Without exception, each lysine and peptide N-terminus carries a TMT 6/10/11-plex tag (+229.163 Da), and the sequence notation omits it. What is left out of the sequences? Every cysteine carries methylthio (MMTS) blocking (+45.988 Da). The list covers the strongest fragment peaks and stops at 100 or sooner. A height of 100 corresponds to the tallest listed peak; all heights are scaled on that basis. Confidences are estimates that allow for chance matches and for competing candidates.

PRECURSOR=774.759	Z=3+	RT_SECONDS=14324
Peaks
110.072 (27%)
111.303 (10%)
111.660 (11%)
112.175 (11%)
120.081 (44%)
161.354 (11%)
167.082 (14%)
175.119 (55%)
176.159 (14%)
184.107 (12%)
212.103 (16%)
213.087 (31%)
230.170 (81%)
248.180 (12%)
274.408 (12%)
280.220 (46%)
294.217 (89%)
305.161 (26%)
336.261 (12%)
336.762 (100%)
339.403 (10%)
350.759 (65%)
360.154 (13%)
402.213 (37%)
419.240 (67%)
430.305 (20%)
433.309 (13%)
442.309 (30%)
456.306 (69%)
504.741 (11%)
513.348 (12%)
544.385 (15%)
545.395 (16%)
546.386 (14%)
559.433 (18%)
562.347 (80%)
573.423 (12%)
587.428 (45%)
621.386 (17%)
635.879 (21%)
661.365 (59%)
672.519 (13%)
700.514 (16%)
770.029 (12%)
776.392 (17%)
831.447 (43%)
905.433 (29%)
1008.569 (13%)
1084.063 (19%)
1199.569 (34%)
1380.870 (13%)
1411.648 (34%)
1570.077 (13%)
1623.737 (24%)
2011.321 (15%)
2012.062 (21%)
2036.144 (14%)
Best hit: KIPNPDFFEDLEPFR
Certainty: 99%
Modified residues: only the fixed ones; Formula: C104[13C]8H166N22[15N]2O29; Monoisotopic mass: 2321.2462 Da; Matched intensity: 63%; Backbone bonds with an ion: 10 of 14; Protein's organism: Oryctolagus cuniculus
Fragment ions: 120.081 = Imm-F, 175.119 = y1, 184.107 = internal PN-CO, 212.103 = internal PN, 213.087 = internal PD, 230.170 = cleaved tag, 294.217 = b1++, 305.161 = y2-NH3, 350.759 = b2++, 360.154 = internal PDF, 402.213 = y3-NH3, 419.240 = y3, 456.306 = b4++, 559.433 = a1, 562.347 = b6++, 587.428 = b1, 635.879 = b7++, 661.365 = y5, 672.519 = a2, 700.514 = b2, 776.392 = y6, 831.447 = b10++, 905.433 = y7, 1199.569 = y9, 1411.648 = y11

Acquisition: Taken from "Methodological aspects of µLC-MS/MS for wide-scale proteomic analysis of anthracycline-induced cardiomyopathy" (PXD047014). Taxonomy: Oryctolagus cuniculus. The sample: strain: New Zealand White; material: left ventricular myocardium; tmt channels: daunorubicin-treated and saline control, 3 animals each. Peptides were generated by digestion with trypsin. Note that the data were acquired on Q Exactive with HCD fragmentation.